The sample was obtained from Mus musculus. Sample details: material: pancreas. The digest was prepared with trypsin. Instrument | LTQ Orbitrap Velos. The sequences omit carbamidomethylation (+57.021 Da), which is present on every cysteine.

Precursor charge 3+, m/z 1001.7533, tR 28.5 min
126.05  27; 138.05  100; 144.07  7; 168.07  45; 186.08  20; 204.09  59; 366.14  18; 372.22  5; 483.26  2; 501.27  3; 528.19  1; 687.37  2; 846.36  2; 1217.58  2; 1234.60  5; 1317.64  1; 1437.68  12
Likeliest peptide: FANNTSVEPQK, glycosylated (about 1769 Da of glycan, composition uncertain)
ID confidence: probable, 90%
Peaks accounted for: 138.05 oxonium HexNAc fragment, 204.09 oxonium HexNAc, 168.07 oxonium HexNAc-2H2O, 186.08 oxonium HexNAc-H2O, 366.14 oxonium HexHexNAc, 1437.68 Y1, 144.07 oxonium HexNAc fragment, 372.22 y3, 1234.60 Y0, 501.27 y4, 846.36 b8-NH3, 483.26 y4-H2O, 687.37 y6, 528.19 oxonium Hex2HexNAc